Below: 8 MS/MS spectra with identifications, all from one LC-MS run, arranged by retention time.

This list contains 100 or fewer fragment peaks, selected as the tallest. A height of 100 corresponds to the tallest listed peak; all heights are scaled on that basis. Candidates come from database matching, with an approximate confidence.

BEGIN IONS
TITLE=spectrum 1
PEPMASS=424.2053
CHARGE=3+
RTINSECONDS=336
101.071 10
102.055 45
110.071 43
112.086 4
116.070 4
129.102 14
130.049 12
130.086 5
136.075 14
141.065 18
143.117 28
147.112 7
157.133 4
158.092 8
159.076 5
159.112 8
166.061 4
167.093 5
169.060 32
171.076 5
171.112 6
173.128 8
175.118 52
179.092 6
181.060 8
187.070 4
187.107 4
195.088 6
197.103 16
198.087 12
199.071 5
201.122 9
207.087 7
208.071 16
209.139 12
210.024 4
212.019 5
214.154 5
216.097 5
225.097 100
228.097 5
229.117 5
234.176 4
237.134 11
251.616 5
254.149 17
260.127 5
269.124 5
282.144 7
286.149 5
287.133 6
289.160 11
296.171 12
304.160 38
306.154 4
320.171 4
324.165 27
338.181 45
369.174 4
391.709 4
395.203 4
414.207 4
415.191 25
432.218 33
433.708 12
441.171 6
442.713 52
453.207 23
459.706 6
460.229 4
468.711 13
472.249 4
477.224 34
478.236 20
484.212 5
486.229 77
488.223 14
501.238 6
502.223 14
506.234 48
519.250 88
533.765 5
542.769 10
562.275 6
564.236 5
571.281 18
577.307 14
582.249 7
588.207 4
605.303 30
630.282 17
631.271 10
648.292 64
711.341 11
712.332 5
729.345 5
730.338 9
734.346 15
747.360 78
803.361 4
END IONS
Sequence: EGLSHVESQER
Probability correct: 99%
From protein: Talin-A (talA, P0CE95) | Protein positions: 1639-1649 | Taxon: Dictyostelium discoideum | Neutral mass: 1269.594 Da
Ion assignments: {"225.097": "int(SH)", "519.250": "y4", "747.360": "y6", "486.229": "y8^2+", "648.292": "y5", "175.118": "y1", "442.713": "y7^2+", "506.234": "b5-H2O", "338.181": "int(LSH)", "102.055": "a1", "110.071": "H immonium", "304.160": "y2", "477.224": "y8-H2O^2+", "432.218": "y3", "169.060": "b2-H2O", "605.303": "b6-H2O", "143.117": "int(GL-CO)", "324.165": "int(SHV)", "415.191": "y3-NH3", "453.207": "int(SHVE)", "571.281": "y10^2+", "630.282": "y5-H2O", "197.103": "int(SH-CO)", "734.346": "b7-H2O", "502.223": "y4-NH3", "433.708": "y7-H2O^2+", "209.139": "int(HV-CO)", "198.087": "int(SQ-H2O)", "237.134": "int(HV)", "542.769": "y9^2+", "631.271": "y5-NH3", "101.071": "Q immonium", "201.122": "int(LS)", "730.338": "y6-NH3", "158.092": "y1-NH3", "173.128": "int(LS-CO)", "207.087": "int(SH-H2O)", "282.144": "b3-H2O", "287.133": "y2-NH3", "501.238": "y4-H2O", "562.275": "y10-H2O^2+", "171.112": "int(GL)", "216.097": "int(SQ)", "729.345": "y6-H2O", "159.076": "a2", "251.616": "y4-NH3^2+", "286.149": "y2-H2O", "260.127": "y4^2+", "533.765": "y9-H2O^2+", "229.117": "int(VE)", "395.203": "int(GLSH)", "369.174": "b4-H2O", "414.207": "y3-H2O", "320.171": "int(LSH-H2O)", "306.154": "int(SHV-H2O)", "112.086": "R-NH3 immonium", "187.070": "b2"}

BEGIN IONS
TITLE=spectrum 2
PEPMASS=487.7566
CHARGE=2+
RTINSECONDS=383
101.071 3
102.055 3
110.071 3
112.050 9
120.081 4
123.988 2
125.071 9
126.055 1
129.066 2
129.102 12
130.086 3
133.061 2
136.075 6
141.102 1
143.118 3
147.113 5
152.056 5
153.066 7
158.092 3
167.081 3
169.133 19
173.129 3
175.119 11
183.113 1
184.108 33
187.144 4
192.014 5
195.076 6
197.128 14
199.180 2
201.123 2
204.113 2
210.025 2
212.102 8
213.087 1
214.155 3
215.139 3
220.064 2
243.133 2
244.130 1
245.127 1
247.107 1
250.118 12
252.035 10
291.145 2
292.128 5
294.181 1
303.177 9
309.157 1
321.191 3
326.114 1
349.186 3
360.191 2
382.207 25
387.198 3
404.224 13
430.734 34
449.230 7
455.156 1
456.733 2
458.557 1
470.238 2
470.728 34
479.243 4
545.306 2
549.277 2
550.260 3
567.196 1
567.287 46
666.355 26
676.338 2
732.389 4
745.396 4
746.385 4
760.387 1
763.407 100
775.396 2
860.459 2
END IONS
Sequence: NPPVYTGAR
Probability correct: 99%
From protein: Integrin beta-like protein E (sibE, Q54JA3) | Protein positions: 1470-1478 | Taxon: Dictyostelium discoideum | Neutral mass: 973.499 Da
Ion assignments: {"763.407": "y7", "567.287": "y5", "430.734": "y8^2+", "184.108": "a2", "666.355": "y6", "382.207": "y7^2+", "169.133": "int(PV-CO)", "197.128": "int(PV)", "404.224": "y4", "175.119": "y1", "303.177": "y3", "212.102": "b2", "136.075": "Y immonium", "195.076": "b2-NH3", "292.128": "b3-NH3", "746.385": "y7-NH3", "745.396": "y7-H2O", "479.243": "p-NH3^2+", "387.198": "y4-NH3", "158.092": "y1-NH3", "550.260": "y5-NH3", "101.071": "int(GA-CO)", "291.145": "b3-H2O", "360.191": "int(PVY)", "860.459": "y8", "129.066": "int(GA)", "549.277": "y5-H2O", "309.157": "b3", "294.181": "int(PPV)"}

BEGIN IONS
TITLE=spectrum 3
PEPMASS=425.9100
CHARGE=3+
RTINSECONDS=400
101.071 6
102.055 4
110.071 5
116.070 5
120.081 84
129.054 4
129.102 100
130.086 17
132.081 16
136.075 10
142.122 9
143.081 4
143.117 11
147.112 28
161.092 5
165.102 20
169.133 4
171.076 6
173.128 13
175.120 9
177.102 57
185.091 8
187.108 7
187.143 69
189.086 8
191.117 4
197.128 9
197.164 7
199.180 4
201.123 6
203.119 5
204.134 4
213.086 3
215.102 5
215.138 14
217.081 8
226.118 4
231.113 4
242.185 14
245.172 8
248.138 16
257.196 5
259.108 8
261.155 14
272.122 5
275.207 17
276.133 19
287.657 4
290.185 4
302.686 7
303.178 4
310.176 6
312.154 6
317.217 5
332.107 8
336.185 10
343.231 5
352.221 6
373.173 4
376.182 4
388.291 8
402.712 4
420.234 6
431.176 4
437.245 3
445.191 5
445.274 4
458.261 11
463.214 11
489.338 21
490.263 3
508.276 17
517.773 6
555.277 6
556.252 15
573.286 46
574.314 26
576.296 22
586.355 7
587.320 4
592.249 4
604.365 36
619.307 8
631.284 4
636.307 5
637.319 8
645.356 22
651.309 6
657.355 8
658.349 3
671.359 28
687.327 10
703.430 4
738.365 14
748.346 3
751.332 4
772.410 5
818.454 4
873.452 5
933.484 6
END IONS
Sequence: KLTDDVDTLKK
Probability correct: 99%
From protein: Myosin-2 heavy chain (mhcA, P08799) | Protein positions: 1759-1769 | Taxon: Dictyostelium discoideum | Neutral mass: 1274.708 Da
Ion assignments: {"129.102": "y1-H2O", "573.286": "b5", "604.365": "y5", "147.112": "y1", "574.314": "y10^2+", "489.338": "y4", "275.207": "y2", "130.086": "y1-NH3", "242.185": "b2", "458.261": "b4", "245.172": "y4^2+", "332.107": "int(TDD)", "388.291": "y3", "586.355": "y5-H2O", "302.686": "y5^2+", "555.277": "b5-H2O", "352.221": "y6^2+", "517.773": "y9^2+", "933.484": "y8", "420.234": "p-NH3^3+", "445.191": "int(LTDD)", "343.231": "b3", "257.196": "y2-H2O", "818.454": "y7", "703.430": "y6", "431.176": "int(TDDV)"}

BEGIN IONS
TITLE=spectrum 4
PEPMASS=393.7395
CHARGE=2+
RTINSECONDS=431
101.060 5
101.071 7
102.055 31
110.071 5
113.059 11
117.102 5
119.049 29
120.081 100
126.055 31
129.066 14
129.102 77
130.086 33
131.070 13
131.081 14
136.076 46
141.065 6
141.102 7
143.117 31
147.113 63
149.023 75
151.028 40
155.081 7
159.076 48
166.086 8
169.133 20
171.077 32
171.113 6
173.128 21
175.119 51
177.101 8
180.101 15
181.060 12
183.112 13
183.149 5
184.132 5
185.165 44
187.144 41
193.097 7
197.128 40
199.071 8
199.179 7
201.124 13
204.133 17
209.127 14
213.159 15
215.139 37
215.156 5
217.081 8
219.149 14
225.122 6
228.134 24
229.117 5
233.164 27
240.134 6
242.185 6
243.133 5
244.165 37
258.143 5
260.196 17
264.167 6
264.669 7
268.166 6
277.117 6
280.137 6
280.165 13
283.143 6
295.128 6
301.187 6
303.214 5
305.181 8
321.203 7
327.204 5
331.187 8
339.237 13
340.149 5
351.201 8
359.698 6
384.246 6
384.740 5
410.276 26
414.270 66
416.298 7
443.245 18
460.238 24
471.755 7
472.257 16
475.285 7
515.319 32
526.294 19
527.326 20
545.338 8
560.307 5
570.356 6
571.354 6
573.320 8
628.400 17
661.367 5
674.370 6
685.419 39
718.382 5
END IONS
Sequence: TGLTPGIK
Probability correct: 99%
From protein: Glutamate dehydrogenase, mitochondrial (gluD, Q54KB7) | Protein positions: 247-254 | Taxon: Dictyostelium discoideum | Neutral mass: 785.464 Da
Ion assignments: {"129.102": "y1-H2O", "414.270": "y4", "147.113": "y1", "159.076": "b2", "685.419": "y7", "244.165": "a3", "130.086": "y1-NH3", "515.319": "y5", "628.400": "y6", "260.196": "y2", "131.081": "a2", "242.185": "y2-H2O", "268.166": "int(PGI)", "141.065": "b2-H2O"}

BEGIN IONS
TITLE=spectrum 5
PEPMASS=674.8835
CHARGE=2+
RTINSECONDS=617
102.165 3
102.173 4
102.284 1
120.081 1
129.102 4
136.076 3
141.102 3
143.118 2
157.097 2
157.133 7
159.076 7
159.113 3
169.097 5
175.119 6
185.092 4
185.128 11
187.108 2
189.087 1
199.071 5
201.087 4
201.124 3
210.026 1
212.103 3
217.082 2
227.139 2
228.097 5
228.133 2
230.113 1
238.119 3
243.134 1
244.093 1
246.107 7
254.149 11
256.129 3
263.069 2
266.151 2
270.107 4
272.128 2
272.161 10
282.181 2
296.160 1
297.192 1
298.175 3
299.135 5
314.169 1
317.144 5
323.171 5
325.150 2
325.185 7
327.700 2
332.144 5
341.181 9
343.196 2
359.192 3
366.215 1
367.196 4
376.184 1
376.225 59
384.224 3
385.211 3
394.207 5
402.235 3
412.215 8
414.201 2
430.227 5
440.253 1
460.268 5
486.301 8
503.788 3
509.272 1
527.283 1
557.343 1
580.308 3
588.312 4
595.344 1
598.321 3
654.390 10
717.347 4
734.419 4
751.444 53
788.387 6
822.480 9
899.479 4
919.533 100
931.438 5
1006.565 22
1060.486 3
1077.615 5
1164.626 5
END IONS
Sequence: LASASPAPPAPITR
Probability correct: 99%
From protein: Actin-binding protein F (abpF, Q54ET6) | Protein positions: 1479-1492 | Taxon: Dictyostelium discoideum | Neutral mass: 1347.752 Da
Ion assignments: {"919.533": "y9", "376.225": "y7^2+", "751.444": "y7", "1006.565": "y10", "254.149": "b3-H2O", "185.128": "b2", "272.161": "b3", "654.390": "y6", "822.480": "y8", "486.301": "y4", "412.215": "b5-H2O", "157.133": "a2", "325.185": "b4-H2O", "159.076": "int(AS)", "246.107": "int(SAS)", "175.119": "y1", "460.268": "y9^2+", "169.097": "int(PA)", "1164.626": "y12", "228.097": "int(SAS-H2O)", "1077.615": "y11", "430.227": "b5", "317.144": "int(ASAS)", "734.419": "y7-NH3", "185.092": "int(SP)", "212.103": "int(ASA-H2O)", "402.235": "a5", "256.129": "int(ASP)", "238.119": "int(ASP-H2O)", "598.321": "b7", "580.308": "b7-H2O", "503.788": "y10^2+", "141.102": "int(PA-CO)", "266.151": "int(PAP)", "157.097": "int(SP-CO)", "343.196": "b4", "282.181": "int(API)", "509.272": "b6-H2O", "557.343": "y5", "230.113": "int(ASA)", "527.283": "b6"}

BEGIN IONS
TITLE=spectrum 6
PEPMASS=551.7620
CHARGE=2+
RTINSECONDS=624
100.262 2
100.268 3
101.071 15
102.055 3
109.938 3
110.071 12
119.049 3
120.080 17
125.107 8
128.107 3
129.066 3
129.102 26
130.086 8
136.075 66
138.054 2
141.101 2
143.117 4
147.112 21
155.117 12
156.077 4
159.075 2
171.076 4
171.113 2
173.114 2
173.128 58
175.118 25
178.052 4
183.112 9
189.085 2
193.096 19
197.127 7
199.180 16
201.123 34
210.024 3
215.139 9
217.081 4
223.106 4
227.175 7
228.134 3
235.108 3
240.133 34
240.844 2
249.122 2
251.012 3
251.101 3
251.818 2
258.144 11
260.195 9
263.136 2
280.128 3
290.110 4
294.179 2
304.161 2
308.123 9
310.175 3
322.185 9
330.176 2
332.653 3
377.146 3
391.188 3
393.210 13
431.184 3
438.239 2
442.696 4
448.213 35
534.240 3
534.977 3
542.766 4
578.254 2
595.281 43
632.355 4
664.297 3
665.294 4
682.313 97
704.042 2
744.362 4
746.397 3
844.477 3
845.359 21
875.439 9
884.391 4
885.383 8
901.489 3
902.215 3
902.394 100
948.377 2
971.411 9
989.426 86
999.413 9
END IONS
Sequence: LSGYSFGSER
Probability correct: 99%
From protein: Multifunctional protein pyr1-3 (pyr1-3, P20054) | Protein positions: 19-28 | Taxon: Dictyostelium discoideum | Neutral mass: 1101.509 Da
Ion assignments: {"902.394": "y8", "682.313": "y6", "989.426": "y9", "136.075": "Y immonium", "173.128": "a2", "595.281": "y5", "448.213": "y4", "201.123": "b2", "240.133": "b3-H2O", "175.118": "y1", "120.080": "F immonium", "258.144": "b3", "971.411": "y9-H2O", "308.123": "int(SGY)", "183.112": "b2-H2O", "217.081": "int(SE)", "290.110": "int(SGY-H2O)", "442.696": "y8-H2O^2+", "884.391": "y8-H2O", "223.106": "int(YS-CO)", "251.101": "int(YS)", "332.653": "y6-H2O^2+", "102.055": "E immonium", "391.188": "y3", "235.108": "int(SF)", "664.297": "y6-H2O", "431.184": "y4-NH3", "189.085": "int(SE-CO)", "304.161": "y2", "578.254": "y5-NH3"}

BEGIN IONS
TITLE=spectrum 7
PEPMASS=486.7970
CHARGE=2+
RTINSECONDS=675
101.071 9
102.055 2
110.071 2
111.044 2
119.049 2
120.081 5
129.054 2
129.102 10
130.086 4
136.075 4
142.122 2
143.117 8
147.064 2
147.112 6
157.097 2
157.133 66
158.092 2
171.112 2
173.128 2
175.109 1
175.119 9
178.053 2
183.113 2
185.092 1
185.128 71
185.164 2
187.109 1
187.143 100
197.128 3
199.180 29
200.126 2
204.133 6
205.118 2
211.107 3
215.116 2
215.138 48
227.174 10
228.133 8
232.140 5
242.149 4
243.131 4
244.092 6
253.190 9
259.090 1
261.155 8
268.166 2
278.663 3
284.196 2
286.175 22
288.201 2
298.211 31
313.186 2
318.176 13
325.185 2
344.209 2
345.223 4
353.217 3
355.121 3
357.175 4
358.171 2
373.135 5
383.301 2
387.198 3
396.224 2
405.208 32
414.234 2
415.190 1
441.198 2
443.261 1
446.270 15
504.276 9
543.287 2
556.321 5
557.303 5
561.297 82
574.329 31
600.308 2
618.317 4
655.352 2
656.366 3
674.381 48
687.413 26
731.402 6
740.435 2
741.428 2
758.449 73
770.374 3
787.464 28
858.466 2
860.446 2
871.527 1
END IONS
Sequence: TLAIQTIGR
Probability correct: 99%
From protein: Serine/threonine-protein kinase tor (tor, Q86C65) | Protein positions: 1006-1014 | Taxon: Dictyostelium discoideum | Neutral mass: 971.579 Da
Ion assignments: {"187.143": "a2", "758.449": "y7", "215.138": "b2", "298.211": "int(LAI)", "574.329": "y5", "687.413": "y6", "286.175": "b3", "446.270": "y4", "175.119": "y1", "101.071": "Q immonium", "556.321": "y5-H2O", "557.303": "y5-NH3", "232.140": "y2", "345.223": "y3", "197.128": "b2-H2O", "278.663": "y5-H2O^2+", "414.234": "int(AIQT)", "268.166": "b3-H2O", "344.209": "y6^2+", "741.428": "y7-NH3", "740.435": "y7-H2O", "313.186": "int(AIQ)", "158.092": "y1-NH3", "871.527": "y8"}

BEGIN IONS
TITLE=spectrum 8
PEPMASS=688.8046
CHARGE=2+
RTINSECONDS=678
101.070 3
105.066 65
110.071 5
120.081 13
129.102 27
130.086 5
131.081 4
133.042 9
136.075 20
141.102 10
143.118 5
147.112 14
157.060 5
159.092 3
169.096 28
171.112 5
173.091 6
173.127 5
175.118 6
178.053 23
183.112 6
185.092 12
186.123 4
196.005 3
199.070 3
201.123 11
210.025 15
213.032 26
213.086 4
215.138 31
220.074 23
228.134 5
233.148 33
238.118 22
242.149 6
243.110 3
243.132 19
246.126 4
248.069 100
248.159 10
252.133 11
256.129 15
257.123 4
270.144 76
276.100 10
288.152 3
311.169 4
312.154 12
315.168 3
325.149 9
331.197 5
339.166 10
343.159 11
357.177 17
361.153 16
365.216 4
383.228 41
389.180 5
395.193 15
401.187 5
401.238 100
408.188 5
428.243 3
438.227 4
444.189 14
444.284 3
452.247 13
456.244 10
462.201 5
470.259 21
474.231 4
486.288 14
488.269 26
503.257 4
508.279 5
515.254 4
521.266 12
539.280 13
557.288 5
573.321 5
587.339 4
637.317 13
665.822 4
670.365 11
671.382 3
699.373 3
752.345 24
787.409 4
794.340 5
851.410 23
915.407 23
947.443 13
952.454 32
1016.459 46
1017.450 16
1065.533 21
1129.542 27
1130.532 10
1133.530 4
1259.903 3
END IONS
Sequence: SC(cam)LTYDELM(ox)TK
Probability correct: 99%
From protein: Protein DD3-3 (DD3-3, Q58A42) | Protein positions: 493-503 | Taxon: Dictyostelium discoideum | Neutral mass: 1375.595 Da
Ion assignments: {"248.069": "b2", "1016.459": "y8", "952.454": "y8-CH4SO", "129.102": "y1-H2O", "1129.542": "y9", "752.345": "y6", "220.074": "a2", "915.407": "y7", "851.410": "y7-CH4SO", "136.075": "Y immonium", "361.153": "b3", "395.193": "y3", "444.189": "b4-H2O", "147.112": "y1", "637.317": "y5", "248.159": "y2", "133.042": "C(cam) immonium", "508.279": "y4", "462.201": "b4", "573.321": "y5-CH4SO", "130.086": "y1-NH3", "331.197": "y3-CH4SO"}

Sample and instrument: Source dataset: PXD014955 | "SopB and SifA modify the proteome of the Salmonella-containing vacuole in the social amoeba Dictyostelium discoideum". The study's record names Dictyostelium discoideum and Salmonella enterica subsp. enterica serovar Typhimurium str. 14028S. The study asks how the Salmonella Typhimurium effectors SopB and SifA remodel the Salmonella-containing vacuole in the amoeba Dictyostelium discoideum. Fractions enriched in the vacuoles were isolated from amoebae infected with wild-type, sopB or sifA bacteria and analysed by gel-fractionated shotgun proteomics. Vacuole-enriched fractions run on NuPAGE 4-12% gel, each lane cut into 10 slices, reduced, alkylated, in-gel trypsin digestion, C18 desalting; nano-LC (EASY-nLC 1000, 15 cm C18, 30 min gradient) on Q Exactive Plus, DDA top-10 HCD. Experimental condition: fraction: gel slice 2. Proteolytic enzyme: trypsin. Fragmented using HCD.